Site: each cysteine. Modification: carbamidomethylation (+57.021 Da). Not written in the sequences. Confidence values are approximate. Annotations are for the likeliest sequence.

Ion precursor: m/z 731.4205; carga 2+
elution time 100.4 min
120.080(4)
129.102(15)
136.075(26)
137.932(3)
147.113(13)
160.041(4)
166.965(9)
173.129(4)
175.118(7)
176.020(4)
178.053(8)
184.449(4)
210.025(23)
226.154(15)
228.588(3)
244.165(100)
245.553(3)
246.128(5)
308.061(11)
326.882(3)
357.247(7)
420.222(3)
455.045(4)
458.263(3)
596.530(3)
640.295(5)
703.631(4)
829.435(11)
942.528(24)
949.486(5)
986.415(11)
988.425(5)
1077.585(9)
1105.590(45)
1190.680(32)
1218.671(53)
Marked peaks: 129.102 [y1-H2O], 136.075 [immonium Y], 147.113 [y1], 173.129 [a2], 226.154 [y2-H2O], 244.165 [y2], 357.247 [y3], 829.435 [b7], 942.528 [b8], 1105.590 [b9], 1190.680 [a10], 1218.671 [b10]
Hits:
1) SLTREELLYLPK - 90%
Elemental formula: C67H112N16O20
Monoisotopic mass: 1460.8239 Da
Error: +1.8 ppm
Intensity explained: 70%
Bond coverage: 5 of 11
Specificity: one end was not made by the enzyme

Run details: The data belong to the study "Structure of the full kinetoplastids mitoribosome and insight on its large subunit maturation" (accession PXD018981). Species listed for the study: Leishmania tarentolae and Trypanosoma cruzi cruzi. Digest: trypsin. Acquisition was done on Q Exactive.